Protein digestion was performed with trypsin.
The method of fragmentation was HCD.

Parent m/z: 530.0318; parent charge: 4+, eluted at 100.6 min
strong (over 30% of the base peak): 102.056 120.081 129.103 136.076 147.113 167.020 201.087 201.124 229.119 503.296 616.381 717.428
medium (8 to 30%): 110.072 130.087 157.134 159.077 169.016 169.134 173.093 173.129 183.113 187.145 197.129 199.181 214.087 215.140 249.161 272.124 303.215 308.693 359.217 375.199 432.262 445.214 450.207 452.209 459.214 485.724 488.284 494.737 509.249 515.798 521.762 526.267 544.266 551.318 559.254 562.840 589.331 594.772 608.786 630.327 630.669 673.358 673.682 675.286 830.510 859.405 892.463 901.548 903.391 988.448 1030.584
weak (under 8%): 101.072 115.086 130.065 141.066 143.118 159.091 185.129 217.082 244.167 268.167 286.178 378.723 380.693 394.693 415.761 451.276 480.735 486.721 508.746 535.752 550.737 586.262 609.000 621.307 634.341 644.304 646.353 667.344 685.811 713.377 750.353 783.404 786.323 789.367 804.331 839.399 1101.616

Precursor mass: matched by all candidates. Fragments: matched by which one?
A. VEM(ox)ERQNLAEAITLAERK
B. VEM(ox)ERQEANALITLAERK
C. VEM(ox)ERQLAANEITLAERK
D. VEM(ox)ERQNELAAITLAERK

VEM(ox)ERQNLAEAITLAERK, choice A. Matched ions (b and y): 25 for A, 15 for B, 15 for C and 20 for D.

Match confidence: high, 99%
Matched peaks: 147.113 is y1, 303.215 is y2, 432.262 is y3, 503.296 is y4, 616.381 is y5, 308.693 is y5 2+, 717.428 is y6, 359.217 is y6 2+, 830.510 is y7, 415.761 is y7 2+, 901.548 is y8, 451.276 is y8 2+, 1030.584 is y9, 515.798 is y9 2+, 1101.616 is y10, 551.318 is y10 2+, 673.358 is y17 3+, 229.119 is b2, 789.367 is b6, 903.391 is b7, 452.209 is b7 2+, 508.746 is b8 2+, 544.266 is b9 2+, 608.786 is b10 2+, 644.304 is b11 2+, 129.103 is y1-H2O, 130.087 is y1-NH3, 839.399 is b7-CH4SO, 535.752 is b9-NH3 2+, 201.124 is a2, 157.134 is internal LA-CO, 173.093 is internal AE-CO, 185.129 is internal LA, 187.145 is internal IT-CO, 197.129 is internal IT-H2O, 201.087 is internal AE, 215.140 is internal IT, 268.167 is internal AIT-H2O, 272.124 is internal AEA, 286.178 is internal AIT, 101.072 is Q immonium, 102.056 is E immonium, 509.249 is b8 2+ iso1